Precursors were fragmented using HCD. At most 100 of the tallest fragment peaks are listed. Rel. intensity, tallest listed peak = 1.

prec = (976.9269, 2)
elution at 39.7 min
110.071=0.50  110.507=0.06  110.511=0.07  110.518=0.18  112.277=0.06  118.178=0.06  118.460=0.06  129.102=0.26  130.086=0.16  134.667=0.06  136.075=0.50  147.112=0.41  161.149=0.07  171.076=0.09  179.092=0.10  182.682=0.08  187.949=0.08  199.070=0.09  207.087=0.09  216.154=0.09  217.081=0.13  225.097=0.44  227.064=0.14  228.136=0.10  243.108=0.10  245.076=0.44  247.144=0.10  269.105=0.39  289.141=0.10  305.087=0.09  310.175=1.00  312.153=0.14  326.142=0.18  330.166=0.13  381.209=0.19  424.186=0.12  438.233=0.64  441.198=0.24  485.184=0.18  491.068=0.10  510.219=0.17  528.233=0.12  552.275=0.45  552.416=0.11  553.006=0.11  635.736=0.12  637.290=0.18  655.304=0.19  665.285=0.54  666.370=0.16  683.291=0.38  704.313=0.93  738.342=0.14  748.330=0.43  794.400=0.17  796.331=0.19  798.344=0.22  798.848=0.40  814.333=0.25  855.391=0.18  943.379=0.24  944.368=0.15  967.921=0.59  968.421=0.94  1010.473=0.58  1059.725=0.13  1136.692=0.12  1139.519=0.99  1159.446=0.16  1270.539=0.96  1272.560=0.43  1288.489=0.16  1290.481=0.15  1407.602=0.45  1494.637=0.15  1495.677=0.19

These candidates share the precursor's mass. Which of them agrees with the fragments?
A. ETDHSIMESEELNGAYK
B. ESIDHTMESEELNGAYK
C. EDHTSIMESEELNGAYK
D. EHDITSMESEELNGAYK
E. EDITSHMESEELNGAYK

Which one? E, EDITSHMESEELNGAYK.

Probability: 0.99
Ions assigned: 310.18 y2 | 1139.52 y10 | 1270.54 y11 | 968.42 prec-NH3^2 | 704.31 y12^2 | 438.23 y4 | 967.92 prec-H2O^2 | 1010.47 y9 | 665.29 b6-H2O | 136.08 imm Y | 110.07 imm H | 552.28 y5 | 1407.60 y12 | 225.10 int SH | 245.08 b2 | 147.11 y1 | 798.85 y14^2+i | 269.11 int HM | 683.29 b6 | 129.10 y1-H2O | 814.33 b7 | 441.20 b4-H2O | 943.38 b8 | 798.34 y14^2 | 381.21 y3 | 655.30 a6 | 796.33 b7-H2O | 326.14 int TSH | 794.40 y7 | 1159.45 b10 | 130.09 y1-NH3 | 1288.49 b11 | 1494.64 y13 | 227.06 b2-H2O | 217.08 a2 | 330.17 a3 | 528.23 b5-H2O | 635.74 b11-H2O^2 | 243.11 int NGA | 207.09 int SH-H2O